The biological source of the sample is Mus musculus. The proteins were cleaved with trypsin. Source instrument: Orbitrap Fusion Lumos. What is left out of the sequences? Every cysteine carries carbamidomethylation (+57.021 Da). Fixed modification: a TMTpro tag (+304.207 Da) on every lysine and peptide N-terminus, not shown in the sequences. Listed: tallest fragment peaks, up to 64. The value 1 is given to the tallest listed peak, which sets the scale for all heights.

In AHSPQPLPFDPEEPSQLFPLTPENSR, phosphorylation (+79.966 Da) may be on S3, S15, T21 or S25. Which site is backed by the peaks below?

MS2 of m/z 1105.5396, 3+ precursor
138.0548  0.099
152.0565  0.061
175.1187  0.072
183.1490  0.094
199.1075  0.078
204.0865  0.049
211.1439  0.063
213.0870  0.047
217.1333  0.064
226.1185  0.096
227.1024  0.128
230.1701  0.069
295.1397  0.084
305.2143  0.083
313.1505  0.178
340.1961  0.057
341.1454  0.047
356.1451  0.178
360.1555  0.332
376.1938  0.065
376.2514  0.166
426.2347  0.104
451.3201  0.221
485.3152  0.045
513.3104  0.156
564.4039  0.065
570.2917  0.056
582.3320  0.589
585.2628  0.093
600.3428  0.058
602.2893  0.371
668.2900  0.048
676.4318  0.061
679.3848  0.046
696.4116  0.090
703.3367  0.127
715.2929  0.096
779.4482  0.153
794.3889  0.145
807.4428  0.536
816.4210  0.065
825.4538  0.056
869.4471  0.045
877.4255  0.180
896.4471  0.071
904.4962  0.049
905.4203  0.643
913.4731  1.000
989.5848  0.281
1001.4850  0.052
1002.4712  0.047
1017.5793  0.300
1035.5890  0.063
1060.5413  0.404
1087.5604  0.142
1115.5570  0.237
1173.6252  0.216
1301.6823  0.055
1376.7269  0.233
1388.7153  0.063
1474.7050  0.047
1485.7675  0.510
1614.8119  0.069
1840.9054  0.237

It sits on S3: AHS[Phospho]PQPLPFDPEEPSQLFPLTPENSR. Checked against b5 at 905.4203, b7 at 1115.5570 and y13 at 1485.7675: S3 fits, no fit for S15. b5 at 905.4203, y8 at 913.4731 and y13 at 1485.7675 can be explained by S3 but not by T21. The fragment evidence, b5 at 905.4203, y8 at 913.4731 and y13 at 1485.7675, agrees with S3 but not with S25.

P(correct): 99%
Fragment matches: 175.12 (y1) | 183.15 (internal PL-CO) | 199.11 (internal TP) | 211.14 (internal PL) | 213.09 (internal DP) | 226.12 (internal PQ) | 227.10 (internal PE) | 295.14 (internal PSQ-H2O) | 305.21 (cleaved tag) | 313.15 (internal PSQ) | 340.20 (b4-H3PO4++) | 341.15 (internal PEN) | 356.15 (internal PEE) | 360.16 (internal PFD) | 376.19 (y3) | 376.25 (b1) | 426.23 (internal PSQL) | 485.32 (a2) | 513.31 (b2) | 570.29 (internal PLPFD) | 582.33 (b3-H3PO4) | 585.26 (y5-NH3) | 602.29 (y5) | 668.29 (internal PEEPSQ) | 679.38 (b4-H3PO4) | 703.34 (y6) | 715.29 (internal PFDPEE) | 807.44 (b5-H3PO4) | 816.42 (y7) | 877.43 (a5) | 896.45 (y8-NH3) | 904.50 (b6-H3PO4) | 905.42 (b5) | 913.47 (y8) | 1002.47 (b6) | 1017.58 (b7-H3PO4) | 1060.54 (y9) | 1087.56 (a7) | 1115.56 (b7) | 1173.63 (y10) | 1301.68 (y11) | 1376.73 (b10-H3PO4) | 1388.72 (y12) | 1474.71 (b10) | 1485.77 (y13) | 1614.81 (y14) | 1840.91 (y16)